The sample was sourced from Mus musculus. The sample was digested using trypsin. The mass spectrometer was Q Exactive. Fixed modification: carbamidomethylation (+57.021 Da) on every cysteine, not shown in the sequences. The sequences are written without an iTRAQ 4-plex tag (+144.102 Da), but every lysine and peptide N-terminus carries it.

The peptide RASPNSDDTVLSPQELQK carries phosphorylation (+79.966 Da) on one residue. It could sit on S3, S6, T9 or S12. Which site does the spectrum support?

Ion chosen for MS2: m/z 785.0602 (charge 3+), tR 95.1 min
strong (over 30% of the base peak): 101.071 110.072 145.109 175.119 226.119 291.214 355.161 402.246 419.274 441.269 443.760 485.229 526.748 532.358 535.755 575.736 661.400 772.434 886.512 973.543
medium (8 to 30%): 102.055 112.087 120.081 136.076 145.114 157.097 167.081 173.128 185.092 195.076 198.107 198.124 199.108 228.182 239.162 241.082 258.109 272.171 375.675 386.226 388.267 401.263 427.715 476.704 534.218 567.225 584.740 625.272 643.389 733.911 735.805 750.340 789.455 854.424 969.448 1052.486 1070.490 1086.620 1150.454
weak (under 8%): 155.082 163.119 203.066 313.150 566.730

Placement on S3 fits b5^2+ at 375.675 and b5 at 750.340; placement on S6 does not. Fits S3, not T9: b5^2+ at 375.675, b7^2+ at 476.704 and b8^2+ at 534.218. b8^2+ at 534.218, y7 at 973.543 and y8 at 1086.620 can be matched with the modification on S3, but not with it on S12. Position of the modification: S3. Written out: RAS[+79.9663]PNSDDTVLSPQELQK.

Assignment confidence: near certain
Assignments:
291.214 y1
419.274 y2
532.358 y3
661.400 y4
789.455 y5
886.512 y6
443.760 y6^2+
973.543 y7
1086.620 y8
750.340 b5
375.675 b5^2+
476.704 b7^2+
534.218 b8^2+
584.740 b9^2+
401.263 y2-H2O
402.246 y2-NH3
643.389 y4-H2O
772.434 y5-NH3
386.226 y5-H2O^2+
441.269 b3-H3PO4
854.424 b7-H3PO4
427.715 b7-H3PO4^2+
969.448 b8-H3PO4
485.229 b8-H3PO4^2+
1070.490 b9-H3PO4
1150.454 b9-H2O
535.755 b9-H3PO4^2+
575.736 b9-H2O^2+
625.272 b10-H2O^2+
157.097 internal SP-CO
167.081 internal SP-H2O
185.092 internal SP
198.124 internal PQ-CO
203.066 internal SD
226.119 internal PQ
258.109 internal QE
313.150 internal SPQ
355.161 internal PQE
101.071 Imm-Q
102.055 Imm-E
112.087 Imm-R-NH3
145.109 tag ion